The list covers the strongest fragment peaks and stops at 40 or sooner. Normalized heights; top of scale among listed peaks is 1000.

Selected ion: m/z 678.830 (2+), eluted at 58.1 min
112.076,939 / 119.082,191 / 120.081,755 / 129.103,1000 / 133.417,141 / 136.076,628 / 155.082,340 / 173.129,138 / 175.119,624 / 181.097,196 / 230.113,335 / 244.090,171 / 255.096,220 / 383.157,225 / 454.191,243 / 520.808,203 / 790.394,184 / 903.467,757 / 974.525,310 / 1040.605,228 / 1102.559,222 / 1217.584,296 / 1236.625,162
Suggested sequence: [Acetyl]-PDQALQQMLDR [99%]
Molecular formula: C56H93N17O20S
Calculated mass: 1355.6503 Da
Explained intensity: 49%
Bonds covered: 6 of 10
Order not fixed by the main ion series: Q6-D10
Peak identities: 112.08 a_1 | 175.12 y_1 | 244.09 int DQ | 255.10 b_2 | 383.16 b_3 | 454.19 b_4 | 790.39 y_6 | 903.47 y_7 | 974.53 y_8 | 1102.56 y_9 | 1217.58 y_10

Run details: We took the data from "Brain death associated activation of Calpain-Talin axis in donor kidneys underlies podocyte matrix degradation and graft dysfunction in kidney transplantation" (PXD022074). Origin (species): Homo sapiens. Recorded for this sample: run type: fraction series; material: kidney cortex biopsy, pooled; fraction: gel slice 19. Proteins were proteolysed with trypsin. Mass spectrometer: Q Exactive HF.